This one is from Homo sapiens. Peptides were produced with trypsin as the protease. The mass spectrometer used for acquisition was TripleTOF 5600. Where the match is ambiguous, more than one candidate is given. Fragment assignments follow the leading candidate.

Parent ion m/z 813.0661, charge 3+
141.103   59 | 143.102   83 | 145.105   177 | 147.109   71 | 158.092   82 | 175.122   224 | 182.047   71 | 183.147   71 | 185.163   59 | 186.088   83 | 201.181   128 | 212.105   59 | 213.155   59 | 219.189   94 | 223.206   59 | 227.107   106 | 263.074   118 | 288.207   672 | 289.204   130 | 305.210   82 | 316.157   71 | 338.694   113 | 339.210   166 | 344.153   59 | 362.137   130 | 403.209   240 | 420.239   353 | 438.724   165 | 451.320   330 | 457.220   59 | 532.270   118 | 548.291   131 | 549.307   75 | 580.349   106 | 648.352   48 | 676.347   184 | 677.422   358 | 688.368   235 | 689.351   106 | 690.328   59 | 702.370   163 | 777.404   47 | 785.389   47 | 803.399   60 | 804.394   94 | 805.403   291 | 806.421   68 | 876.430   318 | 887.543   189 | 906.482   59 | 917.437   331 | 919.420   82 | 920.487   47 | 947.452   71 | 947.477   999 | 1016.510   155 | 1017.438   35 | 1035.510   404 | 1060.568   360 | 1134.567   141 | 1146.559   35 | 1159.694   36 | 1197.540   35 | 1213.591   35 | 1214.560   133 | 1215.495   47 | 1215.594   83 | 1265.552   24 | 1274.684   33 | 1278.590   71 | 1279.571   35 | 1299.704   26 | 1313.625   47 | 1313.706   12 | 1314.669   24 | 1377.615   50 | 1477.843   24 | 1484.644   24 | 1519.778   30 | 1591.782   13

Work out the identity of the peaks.
175.122: y1, 288.207: y2, 532.270: y4, 688.368: y6, 803.399: y7, 917.437: y8, 1016.510: y9, 1377.615: y12, 420.239: b1, 548.291: b2, 676.347: b3, 805.403: b4, 876.430: b5, 947.477: b6, 1060.568: b7, 158.092: y1-NH3, 785.389: y7-H2O, 648.352: a3, 777.404: a4, 362.137: int VDM(+15.99)

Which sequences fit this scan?
(+304.21)-DQQEAALVDM(+15.99)VNDGVEDLR [0.99]

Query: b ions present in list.
b1, b2, b3, b4, b5, b6 and b7.

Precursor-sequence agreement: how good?
Theoretical m/z 813.0655; mass error +0.8 ppm.

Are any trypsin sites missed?
It has none.